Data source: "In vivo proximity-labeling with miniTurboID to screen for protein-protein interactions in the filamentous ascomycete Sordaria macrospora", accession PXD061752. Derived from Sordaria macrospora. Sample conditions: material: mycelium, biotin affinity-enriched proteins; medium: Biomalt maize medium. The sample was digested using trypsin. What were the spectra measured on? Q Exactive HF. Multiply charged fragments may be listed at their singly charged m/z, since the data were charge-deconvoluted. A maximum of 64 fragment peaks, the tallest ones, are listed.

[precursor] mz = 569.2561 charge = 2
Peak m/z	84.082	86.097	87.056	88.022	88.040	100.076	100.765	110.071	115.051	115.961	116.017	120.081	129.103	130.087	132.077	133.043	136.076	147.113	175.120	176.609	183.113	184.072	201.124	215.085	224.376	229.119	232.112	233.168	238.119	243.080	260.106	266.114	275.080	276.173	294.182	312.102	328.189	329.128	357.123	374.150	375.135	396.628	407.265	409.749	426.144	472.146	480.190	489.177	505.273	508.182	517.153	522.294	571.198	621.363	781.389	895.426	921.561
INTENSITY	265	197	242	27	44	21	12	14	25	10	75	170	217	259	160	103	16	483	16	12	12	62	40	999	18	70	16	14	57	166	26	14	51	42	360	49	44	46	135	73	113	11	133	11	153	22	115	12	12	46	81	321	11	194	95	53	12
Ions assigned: y1 +K 147.113, y2 +F 294.182, y3 +L 407.265, y4 +D 522.294, y5 +V 621.363, y6 +C[Carbamidomethyl] 781.389, b2 +C[Pyro-carbamidomethyl]V 243.080, b3 +N 357.123, b4 +C[Carbamidomethyl] 517.153, y1-H2O 129.103, y1-NH3 130.087, y2-H2O 276.173, a1 116.017, a2 215.085, a3 329.128, internal DL-CO 201.124, internal DL 229.119, internal C[Carbamidomethyl]V-CO 232.112, internal C[Carbamidomethyl]V 260.106, internal NC[Carbamidomethyl] 275.080, internal VDL 328.189, internal VNC[Carbamidomethyl] 374.150, internal C[Carbamidomethyl]VD 375.135, internal NC[Carbamidomethyl]VD 489.177, K-NH3 immonium 84.082, L/I immonium 86.097, N immonium 87.056, D immonium 88.040, F immonium 120.081, C(cam) immonium 133.043
Sequences that fit: {"C[Pyro-carbamidomethyl]VNC[Carbamidomethyl]VDLFK": "fair"}
Observed mass: 1136.498 Da